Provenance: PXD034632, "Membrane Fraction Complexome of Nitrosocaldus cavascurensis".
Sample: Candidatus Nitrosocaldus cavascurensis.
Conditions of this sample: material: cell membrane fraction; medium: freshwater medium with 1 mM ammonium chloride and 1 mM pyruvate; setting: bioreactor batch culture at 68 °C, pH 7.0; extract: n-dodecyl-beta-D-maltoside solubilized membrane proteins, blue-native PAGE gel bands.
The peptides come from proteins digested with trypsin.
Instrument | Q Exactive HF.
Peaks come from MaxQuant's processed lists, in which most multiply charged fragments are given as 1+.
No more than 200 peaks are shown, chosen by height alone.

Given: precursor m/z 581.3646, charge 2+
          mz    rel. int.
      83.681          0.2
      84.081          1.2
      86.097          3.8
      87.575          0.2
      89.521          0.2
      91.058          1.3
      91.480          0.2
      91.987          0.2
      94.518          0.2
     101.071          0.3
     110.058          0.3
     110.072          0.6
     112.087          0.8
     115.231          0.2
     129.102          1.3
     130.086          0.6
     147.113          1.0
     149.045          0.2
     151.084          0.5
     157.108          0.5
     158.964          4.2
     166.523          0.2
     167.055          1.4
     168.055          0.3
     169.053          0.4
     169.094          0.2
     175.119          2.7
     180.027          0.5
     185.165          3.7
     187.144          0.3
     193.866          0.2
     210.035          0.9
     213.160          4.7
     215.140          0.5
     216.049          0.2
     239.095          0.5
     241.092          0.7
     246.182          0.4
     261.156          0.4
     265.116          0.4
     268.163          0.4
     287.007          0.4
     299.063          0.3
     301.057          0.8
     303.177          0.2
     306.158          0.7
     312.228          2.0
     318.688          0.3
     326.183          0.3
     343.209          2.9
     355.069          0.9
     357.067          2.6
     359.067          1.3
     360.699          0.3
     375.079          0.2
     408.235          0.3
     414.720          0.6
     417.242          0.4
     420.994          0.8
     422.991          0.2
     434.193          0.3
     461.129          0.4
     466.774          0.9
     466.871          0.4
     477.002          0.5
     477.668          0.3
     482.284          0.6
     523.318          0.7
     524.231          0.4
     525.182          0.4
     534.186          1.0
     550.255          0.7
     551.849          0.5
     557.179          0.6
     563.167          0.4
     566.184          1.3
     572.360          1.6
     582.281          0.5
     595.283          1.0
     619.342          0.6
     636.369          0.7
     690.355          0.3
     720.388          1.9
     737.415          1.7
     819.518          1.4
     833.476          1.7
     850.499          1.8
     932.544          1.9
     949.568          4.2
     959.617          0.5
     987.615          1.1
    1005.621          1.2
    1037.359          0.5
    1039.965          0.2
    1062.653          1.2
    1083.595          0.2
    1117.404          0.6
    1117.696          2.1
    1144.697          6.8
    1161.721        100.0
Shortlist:
* VIVLTHRPAR | 0.99
Calculated monoisotopic mass: 1160.7142 Da; Mass error: +0.4 ppm; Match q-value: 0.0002; Protein match: ABC-type nitrate/sulfonate/bicarbonate transport system, ATPase component (NCAV_1206, A0A2K5ARU5); Protein positions: 205-214; Neutral mass: 1160.715 Da
Interpreted peaks:
1161.721: precursor
213.160: b2
949.568: y8
86.097: imm L/I
185.165: a2
343.209: y3
175.119: y1
312.228: b3
720.388: y6-NH3
932.544: y8-NH3
850.499: y7
833.476: y7-NH3
737.415: y6
572.360: precursor-H2O++
819.518: b7
1062.653: y9
987.615: b9
466.774: y8-NH3++
112.087: imm R-NH3
636.369: y5
523.318: y9-NH3++
110.072: imm H
619.342: y5-NH3
482.284: y4-NH3
157.108: y1-H2O
959.617: a9
417.242: y7-NH3++
360.699: y6-NH3++
318.688: y5++
326.183: y3-NH3